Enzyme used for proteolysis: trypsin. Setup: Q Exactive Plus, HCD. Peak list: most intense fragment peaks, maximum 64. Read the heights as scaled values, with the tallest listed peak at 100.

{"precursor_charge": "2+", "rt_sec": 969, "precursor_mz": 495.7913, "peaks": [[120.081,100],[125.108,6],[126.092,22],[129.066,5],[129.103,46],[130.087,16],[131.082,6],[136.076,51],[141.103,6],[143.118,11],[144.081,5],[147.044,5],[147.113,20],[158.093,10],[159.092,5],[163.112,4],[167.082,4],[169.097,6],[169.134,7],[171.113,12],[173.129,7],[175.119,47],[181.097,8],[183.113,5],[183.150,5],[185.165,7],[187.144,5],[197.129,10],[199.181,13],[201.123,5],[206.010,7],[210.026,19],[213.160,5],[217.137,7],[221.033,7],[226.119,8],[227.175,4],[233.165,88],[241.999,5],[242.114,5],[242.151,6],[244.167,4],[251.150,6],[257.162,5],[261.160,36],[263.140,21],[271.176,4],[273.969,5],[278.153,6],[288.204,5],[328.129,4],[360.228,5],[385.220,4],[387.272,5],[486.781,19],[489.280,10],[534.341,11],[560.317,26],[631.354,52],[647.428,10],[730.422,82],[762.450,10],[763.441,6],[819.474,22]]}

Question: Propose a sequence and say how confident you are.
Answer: {"FIVAASNLR": "99%"}

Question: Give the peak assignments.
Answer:
120.081	F immonium
143.118	int. VA-CO
158.093	y1-NH3
171.113	int. VA
175.119	y1
185.165	int. IV-CO
213.160	int. IV
233.165	a2
242.151	int. VAA
261.160	b2
271.176	y2-NH3
288.204	y2
360.228	b3
385.220	y3-NH3
486.781	precursor-H2O++
489.280	y4
560.317	y5
631.354	y6
730.422	y7

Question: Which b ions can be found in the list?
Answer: b2 and b3.

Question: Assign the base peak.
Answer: m/z: 120.081 | Ion: F immonium | Description: the immonium ion of phenylalanine

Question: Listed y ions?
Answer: y1, y2, y4, y5, y6 and y7.

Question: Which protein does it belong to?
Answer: Ubiquitin-like modifier-activating enzyme 1 (UBA1, P22314), residues 861 to 869.